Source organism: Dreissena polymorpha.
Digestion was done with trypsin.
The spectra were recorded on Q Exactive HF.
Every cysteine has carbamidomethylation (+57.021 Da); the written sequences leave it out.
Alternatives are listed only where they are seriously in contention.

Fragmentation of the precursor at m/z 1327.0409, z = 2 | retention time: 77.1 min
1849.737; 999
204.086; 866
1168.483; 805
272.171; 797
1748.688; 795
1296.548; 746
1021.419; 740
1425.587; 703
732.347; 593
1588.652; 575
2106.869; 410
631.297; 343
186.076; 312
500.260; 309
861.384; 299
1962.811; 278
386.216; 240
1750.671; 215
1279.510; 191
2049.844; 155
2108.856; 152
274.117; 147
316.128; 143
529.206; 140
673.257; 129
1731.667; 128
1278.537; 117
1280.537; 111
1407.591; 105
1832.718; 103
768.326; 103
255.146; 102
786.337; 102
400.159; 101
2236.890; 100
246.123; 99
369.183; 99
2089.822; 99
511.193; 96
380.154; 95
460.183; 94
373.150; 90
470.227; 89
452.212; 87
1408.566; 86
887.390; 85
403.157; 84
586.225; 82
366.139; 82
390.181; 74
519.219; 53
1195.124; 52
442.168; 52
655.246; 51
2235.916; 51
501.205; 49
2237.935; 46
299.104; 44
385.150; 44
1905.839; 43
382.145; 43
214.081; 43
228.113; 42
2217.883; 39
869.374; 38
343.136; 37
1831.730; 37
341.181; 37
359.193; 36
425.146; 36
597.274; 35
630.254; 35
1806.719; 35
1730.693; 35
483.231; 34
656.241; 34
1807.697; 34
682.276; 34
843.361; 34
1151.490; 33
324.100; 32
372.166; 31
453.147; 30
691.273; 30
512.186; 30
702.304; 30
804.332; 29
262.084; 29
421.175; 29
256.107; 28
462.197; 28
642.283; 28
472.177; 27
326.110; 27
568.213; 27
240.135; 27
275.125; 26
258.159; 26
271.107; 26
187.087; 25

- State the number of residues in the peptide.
  Peptide length = 22 residues.

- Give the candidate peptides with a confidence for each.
  1. GSSWEGSLTCYEQFCETMNNPR (confidence 99%)

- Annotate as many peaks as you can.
  y14 = 1849.737, y9 = 1168.483, y2 = 272.171, y13 = 1748.688, y10 = 1296.548, y8 = 1021.419, y11 = 1425.587, y6 = 732.347, y12 = 1588.652, y17 = 2106.869, y5 = 631.297, y4 = 500.260, y7 = 861.384, y15 = 1962.811, y3 = 386.216, y10-NH3 = 1279.510, y16 = 2049.844, internal SW = 274.117, internal WE = 316.128, b5-H2O = 529.206, b7-H2O = 673.257, y13-NH3 = 1731.667, y10-H2O = 1278.537, y11-H2O = 1407.591, y14-NH3 = 1832.718, y2-NH3 = 255.146, b8-H2O = 786.337, b4-H2O = 400.159, internal SW-CO = 246.123, y3-NH3 = 369.183, y17-NH3 = 2089.822, internal SWEG = 460.183, internal WEG = 373.150, y11-NH3 = 1408.566, b9-H2O = 887.390, b6-H2O = 586.225, y18 = 2235.916, b3-H2O = 214.081, y18-H2O = 2217.883, y14-H2O = 1831.730, internal GSLT = 359.193, internal TCY = 425.146, y13-H2O = 1730.693, y4-NH3 = 483.231, internal CY = 324.100, internal CYE = 453.147, b7 = 691.273, internal TC = 262.084, internal YEQ = 421.175, internal SW-H2O = 256.107

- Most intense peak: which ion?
  That peak, m/z 1849.737, is y14: the last 14 residues (TCYEQFCETMNNPR), charge 1+.

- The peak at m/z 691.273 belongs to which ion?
  m/z 691.273, ion b7, the first 7 residues (GSSWEGS), charge 1+.

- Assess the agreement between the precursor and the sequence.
  m/z (calc) = 1327.0412; error = -0.3 ppm.

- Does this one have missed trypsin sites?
  There are none.